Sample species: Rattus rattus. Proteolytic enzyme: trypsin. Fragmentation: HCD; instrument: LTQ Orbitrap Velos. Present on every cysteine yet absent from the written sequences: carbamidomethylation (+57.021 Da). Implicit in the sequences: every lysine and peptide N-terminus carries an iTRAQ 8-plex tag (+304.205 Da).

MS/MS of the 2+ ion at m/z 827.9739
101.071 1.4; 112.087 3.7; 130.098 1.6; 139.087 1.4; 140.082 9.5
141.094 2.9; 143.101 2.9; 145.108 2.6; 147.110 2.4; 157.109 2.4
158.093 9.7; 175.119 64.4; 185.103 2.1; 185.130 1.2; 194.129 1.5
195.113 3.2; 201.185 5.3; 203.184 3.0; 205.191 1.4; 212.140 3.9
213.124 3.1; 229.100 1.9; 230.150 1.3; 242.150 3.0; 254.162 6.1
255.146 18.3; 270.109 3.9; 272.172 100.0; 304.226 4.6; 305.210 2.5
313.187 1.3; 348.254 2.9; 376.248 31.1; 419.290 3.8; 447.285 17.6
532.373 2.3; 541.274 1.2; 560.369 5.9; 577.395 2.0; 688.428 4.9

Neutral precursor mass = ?
With 1.00728 as the proton mass, (m/z − 1.00728) × 2 = 1653.933 Da.

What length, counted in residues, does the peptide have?
Peptide length = 13 residues.

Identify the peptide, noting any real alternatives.
AALQLVVDPGDPR
Probability correct: 99%

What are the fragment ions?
[(272.172, "y2"), (175.119, "y1"), (376.248, "b1"), (255.146, "y2-NH3"), (447.285, "b2"), (158.093, "y1-NH3"), (254.162, "y2-H2O"), (560.369, "b3"), (688.428, "b4"), (270.109, "internal DPG"), (419.290, "a2"), (112.087, "immonium R-NH3"), (242.150, "internal LQ"), (348.254, "a1"), (305.210, "whole tag"), (157.109, "y1-H2O"), (532.373, "a3"), (101.071, "immonium Q"), (313.187, "internal ALQ"), (541.274, "y5"), (185.130, "internal AL")]

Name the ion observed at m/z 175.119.
The m/z 175.119 peak is y1, meaning the last residue (R), charge 1+.